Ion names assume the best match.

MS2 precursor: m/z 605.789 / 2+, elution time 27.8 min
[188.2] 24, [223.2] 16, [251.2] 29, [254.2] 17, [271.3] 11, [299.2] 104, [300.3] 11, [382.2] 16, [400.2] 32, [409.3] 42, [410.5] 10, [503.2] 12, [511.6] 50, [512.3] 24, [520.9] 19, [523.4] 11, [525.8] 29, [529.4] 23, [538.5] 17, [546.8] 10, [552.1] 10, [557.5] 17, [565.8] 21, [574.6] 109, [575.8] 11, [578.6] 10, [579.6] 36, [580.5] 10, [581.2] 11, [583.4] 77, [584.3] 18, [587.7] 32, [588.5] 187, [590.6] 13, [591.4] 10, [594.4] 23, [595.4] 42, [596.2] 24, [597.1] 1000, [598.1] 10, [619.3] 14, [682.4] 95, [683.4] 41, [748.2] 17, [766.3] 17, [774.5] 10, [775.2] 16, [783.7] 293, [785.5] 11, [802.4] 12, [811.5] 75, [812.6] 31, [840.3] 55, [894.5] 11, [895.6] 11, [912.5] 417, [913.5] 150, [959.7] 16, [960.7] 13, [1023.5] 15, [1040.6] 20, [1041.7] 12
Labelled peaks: 597.1 (precursor-H2O^2) | 912.5 (y8) | 588.5 (a5) | 913.5 (y8 isotope) | 299.2 (b2) | 682.4 (y6) | 811.5 (y7) | 409.3 (y3) | 595.4 (y5) | 683.4 (y6 isotope) | 400.2 (b3) | 812.6 (y7 isotope) | 529.4 (b4) | 1040.6 (y9) | 1041.7 (y9 isotope) | 410.5 (y3 isotope)
Proposed peptide: [Carbamidomethyl]-LQTESGEFSR - 80%; else another sequence or form - 20%

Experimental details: The specimen is from Mus musculus. The sample: strain: C57BL/6J; material: soleus muscle; treatment: hindlimb unloading. The protease used was trypsin. These spectra were measured on LTQ Orbitrap Elite. Expect fragment mass errors of up to 0.5 m/z.